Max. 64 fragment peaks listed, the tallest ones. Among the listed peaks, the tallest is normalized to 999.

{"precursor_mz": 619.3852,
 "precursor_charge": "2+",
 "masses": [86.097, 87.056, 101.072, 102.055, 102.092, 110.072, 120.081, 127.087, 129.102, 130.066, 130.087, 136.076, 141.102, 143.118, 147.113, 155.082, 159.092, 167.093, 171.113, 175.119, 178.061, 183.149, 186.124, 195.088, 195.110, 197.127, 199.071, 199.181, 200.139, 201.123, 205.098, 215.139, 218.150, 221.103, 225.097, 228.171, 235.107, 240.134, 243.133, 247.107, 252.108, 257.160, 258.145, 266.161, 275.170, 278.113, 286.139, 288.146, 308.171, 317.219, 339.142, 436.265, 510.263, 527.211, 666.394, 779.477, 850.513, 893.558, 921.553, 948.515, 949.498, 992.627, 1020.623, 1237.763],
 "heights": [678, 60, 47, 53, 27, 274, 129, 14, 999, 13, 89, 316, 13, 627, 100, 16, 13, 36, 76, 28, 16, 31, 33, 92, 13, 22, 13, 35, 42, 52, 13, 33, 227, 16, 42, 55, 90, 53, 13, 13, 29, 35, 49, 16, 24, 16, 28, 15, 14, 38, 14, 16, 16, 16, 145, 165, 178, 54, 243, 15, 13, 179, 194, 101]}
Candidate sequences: {"[Carbamidomethyl]-RLPIEIAAVKA": "55%", "RLPIE[Carbamidomethyl]IAAVKA": "10%"}
The peaks do not settle the modification site.
Labelled peaks (best match):
mz,ion
86.097,immonium L/I
921.553,b8
218.150,y2
1020.623,b9
992.627,a9
850.513,b7
779.477,b6
666.394,b5
1237.763,precursor
893.558,a8
102.055,immonium E
201.123,y2-NH3
200.139,y2-H2O
317.219,y3

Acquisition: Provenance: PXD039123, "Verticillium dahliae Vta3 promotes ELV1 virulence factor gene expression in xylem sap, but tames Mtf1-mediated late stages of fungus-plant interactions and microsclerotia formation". Sample organism: Verticillium dahliae JR2. Recorded for this sample: strain: JR2; material: mycelium; medium: potato dextrose medium; time: 5 days growth; extract: GFP-Trap pull-down eluate. The digestion used trypsin. The peptides were measured on Q Exactive HF. Processing: isotope clusters collapsed and converted to charge 1; other peaks left as measured.